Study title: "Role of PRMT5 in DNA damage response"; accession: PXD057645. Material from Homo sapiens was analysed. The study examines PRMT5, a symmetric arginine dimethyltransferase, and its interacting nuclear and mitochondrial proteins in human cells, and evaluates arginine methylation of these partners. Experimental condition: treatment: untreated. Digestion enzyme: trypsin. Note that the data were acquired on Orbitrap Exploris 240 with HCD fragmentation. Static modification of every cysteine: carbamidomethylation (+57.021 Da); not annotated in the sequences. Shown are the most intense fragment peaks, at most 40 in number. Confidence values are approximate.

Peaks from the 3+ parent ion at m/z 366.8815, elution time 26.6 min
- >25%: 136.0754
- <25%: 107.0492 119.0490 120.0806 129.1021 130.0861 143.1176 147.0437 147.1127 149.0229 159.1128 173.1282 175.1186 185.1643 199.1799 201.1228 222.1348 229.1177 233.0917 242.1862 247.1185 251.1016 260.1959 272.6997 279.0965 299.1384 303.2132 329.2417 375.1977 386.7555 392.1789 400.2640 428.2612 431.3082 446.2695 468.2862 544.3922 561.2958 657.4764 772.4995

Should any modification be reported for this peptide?
No reportable modification.

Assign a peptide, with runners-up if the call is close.
YYDILKKR
P(correct): 99%
Competing matches: none

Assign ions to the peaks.
136.0754 imm Y; 175.1186 y1; 201.1228 int. DI-CO; 229.1177 int. DI; 242.1862 int. LK; 251.1016 int. YD-CO; 272.6997 y4 2+; 279.0965 int. YD; 299.1384 a2; 303.2132 y2; 329.2417 y5 2+; 386.7555 y6 2+; 392.1789 int. YDI; 431.3082 y3; 468.2862 y7 2+; 544.3922 y4; 657.4764 y5; 772.4995 y6

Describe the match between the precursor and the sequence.
theoretical_mz=366.8817; error=-0.6 ppm.

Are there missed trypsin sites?
Yes; the enzyme missed 2, after K6 and K7.

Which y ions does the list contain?
y1, y2, y3, y4, y5, y6 and y7.